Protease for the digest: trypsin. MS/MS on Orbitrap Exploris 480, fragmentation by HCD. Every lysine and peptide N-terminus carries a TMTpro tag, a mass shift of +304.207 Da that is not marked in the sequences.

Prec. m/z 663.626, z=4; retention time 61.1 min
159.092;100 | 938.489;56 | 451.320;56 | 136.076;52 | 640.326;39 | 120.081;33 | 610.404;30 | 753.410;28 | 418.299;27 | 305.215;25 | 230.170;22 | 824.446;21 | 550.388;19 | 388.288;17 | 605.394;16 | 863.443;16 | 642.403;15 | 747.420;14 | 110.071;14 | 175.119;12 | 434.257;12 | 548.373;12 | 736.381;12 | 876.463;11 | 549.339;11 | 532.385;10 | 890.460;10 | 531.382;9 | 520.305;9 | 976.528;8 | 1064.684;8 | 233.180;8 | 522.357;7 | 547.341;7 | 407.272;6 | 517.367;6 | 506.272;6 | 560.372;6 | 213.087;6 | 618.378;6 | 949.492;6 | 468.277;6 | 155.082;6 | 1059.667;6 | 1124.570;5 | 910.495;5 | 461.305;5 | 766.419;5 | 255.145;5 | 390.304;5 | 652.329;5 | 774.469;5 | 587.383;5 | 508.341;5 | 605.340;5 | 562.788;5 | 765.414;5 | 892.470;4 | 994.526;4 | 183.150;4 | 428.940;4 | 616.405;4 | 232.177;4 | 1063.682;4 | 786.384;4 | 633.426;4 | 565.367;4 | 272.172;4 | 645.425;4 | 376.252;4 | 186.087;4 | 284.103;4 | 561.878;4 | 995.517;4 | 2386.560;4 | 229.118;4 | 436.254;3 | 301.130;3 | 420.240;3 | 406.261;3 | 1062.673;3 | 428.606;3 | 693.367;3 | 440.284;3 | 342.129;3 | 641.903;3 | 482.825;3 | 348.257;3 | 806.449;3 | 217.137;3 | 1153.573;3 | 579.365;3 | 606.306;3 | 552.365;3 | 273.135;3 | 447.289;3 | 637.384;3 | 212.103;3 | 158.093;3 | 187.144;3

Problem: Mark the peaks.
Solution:
- y1, 451.320
- y2, 550.388
- y4 2+, 565.367
- y6 2+, 642.403
- y6 3+, 428.606
- b1, 468.277
- b3, 640.326
- b4, 753.410
- b5, 824.446
- b6, 938.489
- b7, 1124.570
- y3-CH4SO, 633.426
- y6-CH4SO 2+, 610.404
- a1, 440.284
- a6, 910.495
- internal-PG, 155.082
- internal-AN-CO, 158.093
- internal-AN, 186.087
- internal-DL, 229.118
- internal-NW-CO, 273.135
- internal-NW, 301.130
- internal-PGK, 587.383
- immonium Y, 136.076
- immonium W, 159.092
- whole tag, 305.215
- y6 3+ iso1, 428.940

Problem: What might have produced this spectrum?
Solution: YGDLANWMIPGKM[Oxidation]VK, almost certain, 99%

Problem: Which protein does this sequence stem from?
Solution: Succinyl-CoA:3-ketoacid coenzyme A transferase 1, mitochondrial (OXCT1, P55809), residues 407 to 421.

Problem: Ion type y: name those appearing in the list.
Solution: y1, y2, y4 and y6.